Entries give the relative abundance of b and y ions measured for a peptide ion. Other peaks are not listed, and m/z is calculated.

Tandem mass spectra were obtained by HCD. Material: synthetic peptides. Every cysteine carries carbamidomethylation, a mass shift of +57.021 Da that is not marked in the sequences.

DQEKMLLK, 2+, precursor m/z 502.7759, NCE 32
147.1128 1.00 [y1+]
244.0928 0.55 [b2+]
260.1969 0.40 [y2+]
316.7118 0.02 [y5++]
373.1354 0.16 [b3+]
373.1811 0.01 [b6++]
373.2809 0.19 [y3+]
381.2331 0.01 [y6++]
445.2624 0.17 [y7++]
501.2303 0.11 [b4+]
504.3214 0.30 [y4+]
632.2708 0.28 [b5+]
632.4164 0.31 [y5+]
745.3549 0.44 [b6+]
761.4590 0.69 [y6+]
858.4390 0.15 [b7+]
889.5176 0.01 [y7+]

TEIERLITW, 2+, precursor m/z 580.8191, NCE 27
205.0972 0.58 [y1+]
231.0975 0.64 [b2+]
306.1448 1.00 [y2+]
315.1663 0.01 [b5++]
344.1816 0.05 [b3+]
371.7083 0.06 [b6++]
419.2289 0.03 [y3+]
428.2504 0.03 [b7++]
465.7740 0.04 [y7++]
473.2242 0.01 [b4+]
478.7742 0.08 [b8++]
530.2953 0.01 [y8++]
532.3130 0.01 [y4+]
629.3253 0.07 [b5+]
688.4141 0.08 [y5+]
742.4094 0.20 [b6+]
817.4567 0.27 [y6+]
855.4935 0.89 [b7+]
930.5407 0.77 [y7+]
956.5411 0.48 [b8+]
1059.5834 0.03 [y8+]

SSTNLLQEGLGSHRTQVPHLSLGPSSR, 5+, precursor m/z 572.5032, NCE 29
175.0713 0.18 [b2+]
175.1190 0.11 [y1+]
223.6215 0.04 [y4++]
252.1323 0.03 [y5++]
308.6743 0.04 [y6++]
349.1830 0.03 [y3+]
390.1619 0.10 [b4+]
446.2358 0.14 [y4+]
477.2618 0.04 [y9++]
503.2460 0.60 [b5+]
503.2572 0.60 [y5+]
525.7881 0.26 [y10++]
557.9728 0.06 [y15+++]
586.9835 0.05 [y16+++]
605.9906 0.53 [y17+++]
616.3301 0.26 [b6+]
616.3413 0.26 [y6+]
639.3517 0.03 [y12++]
643.6853 0.17 [y18+++]
662.6924 0.91 [y19+++]
689.8755 0.05 [y13++]
703.3734 0.36 [y7+]
705.7067 1.00 [y20+++]
744.3887 0.09 [b7+]
748.3891 0.69 [b21+++]
748.3928 0.69 [y21+++]
786.0838 0.31 [b22+++]
786.0875 0.31 [y22+++]
816.4574 0.12 [y8+]
823.7822 0.07 [y23+++]
908.4822 0.05 [y17++]
993.5350 0.04 [y19++]
1050.5691 0.04 [y10+]

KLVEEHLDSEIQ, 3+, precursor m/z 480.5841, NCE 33
147.0764 1.00 [y1+]
242.1863 0.04 [b2+]
260.1605 0.08 [y2+]
341.2547 0.02 [b3+]
368.7030 0.04 [b6++]
425.2451 0.03 [b7++]
470.2973 0.01 [b4+]
482.7585 0.19 [b8++]
526.2745 0.15 [b9++]
590.7958 0.19 [b10++]
599.3399 0.02 [b5+]
647.3379 0.02 [b11++]
736.3988 0.05 [b6+]
849.4828 0.03 [b7+]
964.5098 0.03 [b8+]
1051.5419 0.01 [b9+]
1180.5845 0.05 [b10+]

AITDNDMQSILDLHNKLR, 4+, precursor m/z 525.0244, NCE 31
175.1190 0.13 [y1+]
185.1284 0.25 [b2+]
286.1761 0.05 [b3+]
288.2030 0.06 [y2+]
334.2036 0.14 [y5++]
390.7456 0.30 [y6++]
401.2031 0.02 [b4+]
416.2980 0.07 [y3+]
448.2591 0.22 [y7++]
504.8011 0.70 [y8++]
515.2460 0.04 [b5+]
530.3409 0.25 [y4+]
561.3431 0.24 [y9++]
604.8591 1.00 [y10++]
630.2729 0.29 [b6+]
667.3998 0.27 [y5+]
668.8884 0.29 [y11++]
734.4086 0.14 [y12++]
761.3134 0.02 [b7+]
780.4839 0.19 [y6+]
791.9221 0.10 [y13++]
848.9436 0.18 [y14++]
895.5108 0.26 [y7+]
906.4571 0.08 [y15++]
1008.5949 0.23 [y8+]
1121.6790 0.04 [y9+]
1208.7109 0.06 [y10+]

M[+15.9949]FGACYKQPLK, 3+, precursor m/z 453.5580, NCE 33
147.1128 1.00 [y1+]
179.1284 0.02 [y3++]
260.1969 0.20 [y2+]
295.1111 0.08 [b2+]
307.2052 0.04 [y5++]
352.1326 0.05 [b3+]
357.2496 0.79 [y3+]
388.7369 0.05 [y6++]
423.1697 0.04 [b4+]
437.6830 0.02 [b7++]
468.7522 0.40 [y7++]
485.3082 0.14 [y4+]
504.2708 0.27 [y8++]
532.7815 0.48 [y9++]
606.3157 0.24 [y10++]
613.4032 0.24 [y5+]
776.4665 0.23 [y6+]
936.4971 0.10 [y7+]
1007.5342 0.03 [y8+]
1064.5558 0.02 [y9+]

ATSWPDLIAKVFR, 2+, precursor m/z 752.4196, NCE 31
173.0921 0.04 [b2+]
175.1190 0.07 [y1+]
260.1241 0.03 [b3+]
423.7816 0.02 [y7++]
481.2951 0.06 [y8++]
529.8215 0.45 [y9++]
620.3879 0.15 [y5+]
622.8611 0.11 [y10++]
666.3771 0.06 [y11++]
733.4719 0.07 [y6+]
846.5560 0.11 [y7+]
961.5829 0.08 [y8+]
1058.6357 1.00 [y9+]
1244.7150 0.03 [y10+]
1331.7471 0.05 [y11+]

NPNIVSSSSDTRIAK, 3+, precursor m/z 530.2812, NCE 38
147.1128 1.00 [y1+]
212.1030 0.65 [b2+]
218.1499 0.19 [y2+]
294.6950 0.29 [y5++]
326.1459 0.17 [b3+]
395.7245 0.10 [y7++]
439.2299 0.35 [b4+]
439.2405 0.35 [y8++]
482.7565 0.30 [y9++]
487.3351 0.06 [y4+]
526.2725 0.74 [y10++]
575.8068 0.23 [y11++]
588.3828 0.64 [y5+]
632.3488 0.06 [y12++]
686.3468 0.12 [b13++]
689.3702 0.12 [y13++]
703.4097 0.25 [y6+]
712.3624 0.09 [b7+]
790.4418 0.41 [y7+]
877.4738 0.39 [y8+]
964.5058 0.34 [y9+]
1051.5378 0.57 [y10+]
1150.6062 0.16 [y11+]

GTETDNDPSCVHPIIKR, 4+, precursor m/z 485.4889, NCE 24
159.0764 0.11 [b2+]
175.1190 0.02 [y1+]
288.1190 0.02 [b3+]
313.7210 0.04 [y5++]
341.5358 0.01 [y8+++]
382.2505 0.02 [y6++]
389.1667 0.03 [b4+]
402.8974 0.51 [y10+++]
416.2980 0.01 [y3+]
431.7847 0.03 [y7++]
441.2397 0.06 [y11+++]
504.1936 0.03 [b5+]
511.8000 0.12 [y8++]
517.5963 0.01 [y13+++]
551.2789 0.06 [y14+++]
555.3160 0.24 [y9++]
588.9456 0.03 [b16+++]
594.2931 0.02 [y15+++]
603.8424 1.00 [y10++]
618.2366 0.04 [b6+]
626.4348 0.06 [y5+]
661.3559 0.07 [y11++]
718.3774 0.04 [y12++]
733.2635 0.04 [b7+]
763.4937 0.02 [y6+]
775.8908 0.02 [y13++]
862.5621 0.01 [y7+]

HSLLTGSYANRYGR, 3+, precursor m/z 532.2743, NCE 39
175.1190 0.84 [y1+]
225.0982 0.70 [b2+]
232.1404 0.08 [y2+]
276.1561 0.05 [y4++]
333.1775 0.16 [y5++]
338.1823 0.14 [b3+]
395.2037 0.22 [y3+]
450.2278 0.08 [y7++]
493.7438 0.05 [y8++]
522.2545 0.12 [y9++]
522.7591 0.07 [b10++]
572.7783 0.40 [y10++]
629.3204 0.44 [y11++]
685.8624 0.47 [y12++]
729.3784 1.00 [y13++]
859.4308 0.07 [b8+]
1043.5017 0.07 [y9+]